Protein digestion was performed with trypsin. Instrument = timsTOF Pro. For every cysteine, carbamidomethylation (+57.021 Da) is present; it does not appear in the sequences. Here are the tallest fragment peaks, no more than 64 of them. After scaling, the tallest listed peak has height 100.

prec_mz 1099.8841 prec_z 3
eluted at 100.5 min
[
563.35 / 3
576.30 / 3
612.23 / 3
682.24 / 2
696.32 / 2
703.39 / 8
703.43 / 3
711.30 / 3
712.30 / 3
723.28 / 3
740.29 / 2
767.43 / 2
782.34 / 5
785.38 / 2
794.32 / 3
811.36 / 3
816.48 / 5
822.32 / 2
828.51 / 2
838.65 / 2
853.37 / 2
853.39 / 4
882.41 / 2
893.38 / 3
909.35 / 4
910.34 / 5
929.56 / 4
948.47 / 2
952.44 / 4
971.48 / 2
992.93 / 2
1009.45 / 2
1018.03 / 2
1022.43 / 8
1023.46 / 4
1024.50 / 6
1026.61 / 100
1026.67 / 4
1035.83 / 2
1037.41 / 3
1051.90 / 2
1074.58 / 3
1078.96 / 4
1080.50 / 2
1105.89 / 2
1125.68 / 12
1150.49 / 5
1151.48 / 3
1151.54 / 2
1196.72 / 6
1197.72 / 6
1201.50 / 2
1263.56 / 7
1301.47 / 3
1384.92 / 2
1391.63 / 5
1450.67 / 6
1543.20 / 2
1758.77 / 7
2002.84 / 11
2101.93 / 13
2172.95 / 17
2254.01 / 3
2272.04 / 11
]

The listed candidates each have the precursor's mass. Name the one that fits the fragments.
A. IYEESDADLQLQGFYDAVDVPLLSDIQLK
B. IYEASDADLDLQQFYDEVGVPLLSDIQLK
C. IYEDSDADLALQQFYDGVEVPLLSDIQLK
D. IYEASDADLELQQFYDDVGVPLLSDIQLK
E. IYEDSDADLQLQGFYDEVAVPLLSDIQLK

IYEDSDADLQLQGFYDEVAVPLLSDIQLK, listed as E. Tally of matched b and y ions: 8 for A, 8 for B, 12 for C, 8 for D and 21 for E.

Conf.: 99%
Explained peaks: {"y6": 703.39, "y7": 816.48, "y8": 929.56, "y9": 1026.61, "y10": 1125.68, "y10^2": 563.35, "y11": 1196.72, "y18^2": 1018.03, "y19^2": 1074.58, "b6": 723.28, "b7": 794.32, "b8": 909.35, "b9": 1022.43, "b10": 1150.49, "b11": 1263.56, "b12": 1391.63, "b15": 1758.77, "b17": 2002.84, "b18": 2101.93, "b19": 2172.95, "b20": 2272.04, "b20-H2O": 2254.01, "y11 M+1": 1197.72}